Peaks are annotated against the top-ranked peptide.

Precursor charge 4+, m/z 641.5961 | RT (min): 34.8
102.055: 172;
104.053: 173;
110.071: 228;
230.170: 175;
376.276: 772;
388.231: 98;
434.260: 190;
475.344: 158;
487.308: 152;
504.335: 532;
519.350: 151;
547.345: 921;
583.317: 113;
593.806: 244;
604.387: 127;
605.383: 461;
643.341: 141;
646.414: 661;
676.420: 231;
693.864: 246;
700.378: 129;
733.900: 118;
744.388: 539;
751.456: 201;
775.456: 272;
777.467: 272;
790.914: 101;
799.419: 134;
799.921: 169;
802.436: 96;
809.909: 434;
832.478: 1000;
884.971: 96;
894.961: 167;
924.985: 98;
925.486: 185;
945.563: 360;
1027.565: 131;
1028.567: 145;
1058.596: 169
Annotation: no ion series assigned
What it could be: not identified
Observed mass: 2562.355 Da

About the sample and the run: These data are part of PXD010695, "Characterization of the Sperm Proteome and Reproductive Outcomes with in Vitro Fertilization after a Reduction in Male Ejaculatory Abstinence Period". The sample comes from Homo sapiens. Sample details: material: sperm from semen; clinical group: normal. Peptides were generated by digestion with trypsin. Which instrument and fragmentation? Orbitrap Fusion and HCD.